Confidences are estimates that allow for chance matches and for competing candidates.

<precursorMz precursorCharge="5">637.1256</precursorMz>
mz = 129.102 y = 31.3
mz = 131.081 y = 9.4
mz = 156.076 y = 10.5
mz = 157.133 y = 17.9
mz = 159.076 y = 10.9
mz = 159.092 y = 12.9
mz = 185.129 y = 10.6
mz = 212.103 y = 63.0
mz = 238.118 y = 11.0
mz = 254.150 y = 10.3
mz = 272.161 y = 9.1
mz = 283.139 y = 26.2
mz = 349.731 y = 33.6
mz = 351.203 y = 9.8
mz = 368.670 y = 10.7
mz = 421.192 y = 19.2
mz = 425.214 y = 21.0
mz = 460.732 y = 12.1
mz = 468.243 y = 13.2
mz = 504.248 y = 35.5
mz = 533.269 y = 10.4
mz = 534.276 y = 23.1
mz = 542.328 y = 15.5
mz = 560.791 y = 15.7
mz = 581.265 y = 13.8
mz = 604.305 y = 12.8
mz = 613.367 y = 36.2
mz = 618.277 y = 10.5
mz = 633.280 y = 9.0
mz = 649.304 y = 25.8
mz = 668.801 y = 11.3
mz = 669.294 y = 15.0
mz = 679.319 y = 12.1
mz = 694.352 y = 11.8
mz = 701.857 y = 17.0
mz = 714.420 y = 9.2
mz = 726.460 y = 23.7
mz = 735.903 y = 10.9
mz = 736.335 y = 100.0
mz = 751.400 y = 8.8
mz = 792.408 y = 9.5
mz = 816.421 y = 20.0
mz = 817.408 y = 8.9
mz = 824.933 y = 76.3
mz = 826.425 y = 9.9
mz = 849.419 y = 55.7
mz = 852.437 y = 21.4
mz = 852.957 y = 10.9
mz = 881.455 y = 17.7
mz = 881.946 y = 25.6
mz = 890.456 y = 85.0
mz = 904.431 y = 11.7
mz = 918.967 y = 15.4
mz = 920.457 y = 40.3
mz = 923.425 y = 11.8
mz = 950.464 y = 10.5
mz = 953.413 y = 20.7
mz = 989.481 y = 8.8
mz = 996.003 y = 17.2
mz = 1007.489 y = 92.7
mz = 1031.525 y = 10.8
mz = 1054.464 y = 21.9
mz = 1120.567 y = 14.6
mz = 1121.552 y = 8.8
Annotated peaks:
156.08	y1 +H
421.19	y3 +H(+57.02)A
534.28	y4 +L
649.30	y5 +D
736.34	y6 +S
368.67	y6++
849.42	y7 +L
425.21	y7++
920.46	y8 +A
460.73	y8++
1007.49	y9 +S
504.25	y9++
1120.57	y10 +L
560.79	y10++
701.86	y13++ +PNA
468.24	y13+++
129.10	b2++ +KK
542.33	b5 +VAD
613.37	b6 +A
824.93	b16++
890.46	b17++ +M
996.00	b19++ +PN
1031.53	b20++ +A
989.48	y9-H2O
923.43	y17-NH3++
816.42	b16-NH3++
881.46	b17-H2O++
881.95	b17-NH3++
131.08	int(SA-CO)
157.13	int(AL-CO)
159.08	int(SA)
185.13	int(AL)
212.10	int(PN)
254.15	int(ALS-H2O)
272.16	int(ALS)
283.14	int(PNA)
Match: KKVADALTNAVAHVDDMPNALSALSDLH(+57.02)AH
How sure: 60%
Other candidates: KKVADALTNAVAHVDDMPNALSALSDLHAH(+57.02) 10%; anything else 30%
Measured neutral mass: 3180.592 Da

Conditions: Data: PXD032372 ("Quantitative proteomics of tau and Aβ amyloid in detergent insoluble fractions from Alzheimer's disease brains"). Species: Homo sapiens. Recorded for this sample: material: frontal cortex; clinical group: Alzheimer's disease. Cleaved with Lys-N. Setup: Orbitrap Eclipse, HCD.